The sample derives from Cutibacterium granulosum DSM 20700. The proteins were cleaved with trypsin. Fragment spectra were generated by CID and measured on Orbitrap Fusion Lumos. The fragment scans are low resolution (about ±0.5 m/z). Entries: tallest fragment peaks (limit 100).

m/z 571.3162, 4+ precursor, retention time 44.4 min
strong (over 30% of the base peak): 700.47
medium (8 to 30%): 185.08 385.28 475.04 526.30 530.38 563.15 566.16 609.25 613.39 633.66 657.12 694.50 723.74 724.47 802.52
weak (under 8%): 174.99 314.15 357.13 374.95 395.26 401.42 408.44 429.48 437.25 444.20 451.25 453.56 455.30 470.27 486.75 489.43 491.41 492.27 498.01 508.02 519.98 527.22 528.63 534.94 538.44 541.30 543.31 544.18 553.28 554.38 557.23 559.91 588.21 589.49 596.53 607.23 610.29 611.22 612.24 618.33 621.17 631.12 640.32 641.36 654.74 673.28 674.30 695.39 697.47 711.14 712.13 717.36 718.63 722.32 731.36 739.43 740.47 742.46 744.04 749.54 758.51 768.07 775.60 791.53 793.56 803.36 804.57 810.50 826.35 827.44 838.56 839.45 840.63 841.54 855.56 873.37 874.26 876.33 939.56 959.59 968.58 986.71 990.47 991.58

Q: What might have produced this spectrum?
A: LAEAGVHALIEKPLAYDTTAAK [0.99]

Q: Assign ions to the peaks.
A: y20^3+ at 700.47, b2 at 185.08, y21^3+ at 723.74, b4 at 385.28, y18^3+ at 633.66, b3 at 314.15, b6 at 541.30

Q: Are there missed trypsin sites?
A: Zero.

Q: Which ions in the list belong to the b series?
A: b2, b3, b4 and b6.